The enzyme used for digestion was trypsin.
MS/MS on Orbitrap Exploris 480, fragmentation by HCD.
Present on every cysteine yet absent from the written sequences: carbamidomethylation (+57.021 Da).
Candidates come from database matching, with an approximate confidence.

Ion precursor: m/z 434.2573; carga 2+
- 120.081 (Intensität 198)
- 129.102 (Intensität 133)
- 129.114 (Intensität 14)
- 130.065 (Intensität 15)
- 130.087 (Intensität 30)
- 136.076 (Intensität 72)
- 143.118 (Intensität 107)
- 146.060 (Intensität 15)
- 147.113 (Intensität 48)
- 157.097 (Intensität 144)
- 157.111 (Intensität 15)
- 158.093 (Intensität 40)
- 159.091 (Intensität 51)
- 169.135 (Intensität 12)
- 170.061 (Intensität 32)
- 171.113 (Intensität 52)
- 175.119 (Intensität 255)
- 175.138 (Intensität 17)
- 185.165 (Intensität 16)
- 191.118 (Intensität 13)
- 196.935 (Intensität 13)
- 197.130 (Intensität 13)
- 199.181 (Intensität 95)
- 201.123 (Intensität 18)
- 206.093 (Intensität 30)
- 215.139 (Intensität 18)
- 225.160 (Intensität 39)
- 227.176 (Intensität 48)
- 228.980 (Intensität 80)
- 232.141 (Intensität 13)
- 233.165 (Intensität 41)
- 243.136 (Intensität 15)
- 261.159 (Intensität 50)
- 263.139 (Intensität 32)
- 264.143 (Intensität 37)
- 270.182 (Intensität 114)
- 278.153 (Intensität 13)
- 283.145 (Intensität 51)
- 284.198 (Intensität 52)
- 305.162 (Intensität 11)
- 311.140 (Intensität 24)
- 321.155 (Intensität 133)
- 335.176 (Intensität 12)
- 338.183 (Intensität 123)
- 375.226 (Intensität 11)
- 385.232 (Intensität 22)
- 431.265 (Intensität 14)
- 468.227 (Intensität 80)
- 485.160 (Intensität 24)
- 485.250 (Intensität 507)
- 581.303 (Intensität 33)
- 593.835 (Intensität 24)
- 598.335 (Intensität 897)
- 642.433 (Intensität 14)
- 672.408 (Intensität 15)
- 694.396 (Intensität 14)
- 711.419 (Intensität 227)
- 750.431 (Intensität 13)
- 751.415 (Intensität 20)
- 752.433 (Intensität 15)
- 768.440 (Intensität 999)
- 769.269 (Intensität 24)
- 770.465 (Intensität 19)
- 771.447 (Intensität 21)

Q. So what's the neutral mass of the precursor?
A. 866.500 Da, i.e. (m/z − 1.00728) × 2.

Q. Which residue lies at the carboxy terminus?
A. It is arginine (R).

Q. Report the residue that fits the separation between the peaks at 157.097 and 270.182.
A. Measured gap 113.085 versus residue mass 113.084: a match to leucine or isoleucine (L/I).

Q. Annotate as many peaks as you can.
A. 175.119: y1 +R | 338.183: y2 +Y | 485.250: y3 +F | 598.335: y4 +L | 711.419: y5 +I | 768.440: y6 +G | 157.097: b2 +VG | 270.182: b3 +I | 158.093: y1-NH3 | 321.155: y2-NH3 | 468.227: y3-NH3 | 581.303: y4-NH3 | 694.396: y5-NH3 | 751.415: y6-NH3 | 129.102: a2 | 143.118: internal-GI-CO | 171.113: internal-GI | 199.181: internal-IL-CO | 227.176: internal-IL | 233.165: internal-LF-CO | 261.159: internal-LF | 283.145: internal-FY-CO | 284.198: internal-GIL | 311.140: internal-FY | 431.265: internal-GILF | 120.081: F immonium | 129.114: R immonium | 136.076: Y immonium

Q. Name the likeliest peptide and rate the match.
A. VGILFYR
Estimated probability: 0.99

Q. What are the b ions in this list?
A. b2 and b3.

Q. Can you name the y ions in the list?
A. y1, y2, y3, y4, y5 and y6.

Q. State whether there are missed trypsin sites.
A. None were missed.